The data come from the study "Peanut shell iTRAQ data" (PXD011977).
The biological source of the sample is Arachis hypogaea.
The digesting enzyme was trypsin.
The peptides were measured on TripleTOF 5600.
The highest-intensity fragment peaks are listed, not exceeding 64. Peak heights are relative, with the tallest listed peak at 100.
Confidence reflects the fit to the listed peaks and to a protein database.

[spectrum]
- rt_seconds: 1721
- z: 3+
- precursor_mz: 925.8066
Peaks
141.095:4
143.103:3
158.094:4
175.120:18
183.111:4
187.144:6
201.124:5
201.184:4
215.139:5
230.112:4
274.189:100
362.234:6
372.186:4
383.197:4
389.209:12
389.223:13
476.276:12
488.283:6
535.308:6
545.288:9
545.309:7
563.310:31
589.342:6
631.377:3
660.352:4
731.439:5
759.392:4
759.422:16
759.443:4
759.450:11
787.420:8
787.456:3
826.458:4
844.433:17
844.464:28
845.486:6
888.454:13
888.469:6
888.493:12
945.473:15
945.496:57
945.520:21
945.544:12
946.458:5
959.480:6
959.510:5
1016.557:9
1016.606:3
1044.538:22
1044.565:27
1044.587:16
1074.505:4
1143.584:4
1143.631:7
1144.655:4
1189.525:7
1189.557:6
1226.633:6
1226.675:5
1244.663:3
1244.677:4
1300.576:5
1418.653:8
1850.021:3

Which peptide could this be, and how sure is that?
[iTRAQ8plex]-GNSPVEGVVTLTQDDN[Deamidated]GPTTVN[Deamidated]VR
Reliability: 99%

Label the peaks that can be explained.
[(158.094, "y1-NH3+"), (175.120, "y1+"), (183.111, "int(VT-H2O)"), (187.144, "int(TL-CO)"), (201.124, "int(VT)"), (215.139, "int(TL)"), (230.112, "int(TQ)"), (274.189, "y2+"), (362.234, "b1+"), (372.186, "y3-NH3+"), (389.209, "y3+"), (476.276, "b2+"), (488.283, "y4+"), (535.308, "a3+"), (545.309, "b3-H2O+"), (563.310, "b3+"), (589.342, "y5+"), (660.352, "b4+"), (731.439, "a5+"), (759.422, "b5+"), (787.420, "y7+"), (826.458, "y8-H2O+"), (844.464, "y8+"), (888.469, "b6+"), (945.496, "b7+"), (959.480, "y9+"), (1044.565, "b8+"), (1074.505, "y10+"), (1143.631, "b9+"), (1189.525, "y11+"), (1226.675, "b10-H2O+"), (1244.677, "b10+"), (1300.576, "y12-NH3+"), (1418.653, "y13+")]

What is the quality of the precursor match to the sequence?
Theoretical m/z 925.8032; mass error +3.7 ppm.